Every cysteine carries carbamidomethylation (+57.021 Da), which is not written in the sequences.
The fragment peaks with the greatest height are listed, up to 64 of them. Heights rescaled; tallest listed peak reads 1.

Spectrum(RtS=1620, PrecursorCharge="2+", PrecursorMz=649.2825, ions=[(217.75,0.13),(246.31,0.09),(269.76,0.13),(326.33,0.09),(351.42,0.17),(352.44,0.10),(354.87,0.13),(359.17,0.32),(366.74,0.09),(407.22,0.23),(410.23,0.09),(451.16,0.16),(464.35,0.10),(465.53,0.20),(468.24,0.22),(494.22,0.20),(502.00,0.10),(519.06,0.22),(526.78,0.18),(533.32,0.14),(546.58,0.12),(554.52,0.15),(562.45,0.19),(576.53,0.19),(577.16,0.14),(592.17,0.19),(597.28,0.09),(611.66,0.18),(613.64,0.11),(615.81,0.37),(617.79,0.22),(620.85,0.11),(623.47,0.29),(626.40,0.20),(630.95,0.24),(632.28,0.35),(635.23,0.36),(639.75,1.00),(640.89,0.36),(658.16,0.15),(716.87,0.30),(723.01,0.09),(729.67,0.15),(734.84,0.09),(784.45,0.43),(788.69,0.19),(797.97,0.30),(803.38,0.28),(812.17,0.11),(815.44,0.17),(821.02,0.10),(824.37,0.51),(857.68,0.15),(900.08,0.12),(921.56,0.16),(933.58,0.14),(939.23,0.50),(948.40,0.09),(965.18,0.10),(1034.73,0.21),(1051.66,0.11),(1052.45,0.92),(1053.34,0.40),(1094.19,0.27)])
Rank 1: NMLDTCPDGFK
ID confidence: very high
Other candidates: -
Matched intensity: 20% | Cleavages seen: 3 of 10 | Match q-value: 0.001 | Protein: Uncharacterized protein (Amuc_2112, B2UPP3) | Species: Akkermansia muciniphila
Labelled peaks: y9 = 1052.45, y7 = 824.37, y8 = 939.23, y9 iso1 = 1053.34, b3 = 359.17, y9++ = 526.78

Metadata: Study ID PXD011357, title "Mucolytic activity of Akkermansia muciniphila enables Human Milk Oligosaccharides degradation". Organism: Akkermansia muciniphila ATCC BAA-835. Conditions of this sample: strain: Muc T (ATCC BAA-835); material: cells; genotype: wild type; medium: basal medium with 0.5% purified mucin; time: 15 h. Proteolysis: trypsin. Tandem mass spectra were obtained on LTQ Orbitrap by means of CID fragmentation. Fragment tolerance: 0.5 m/z.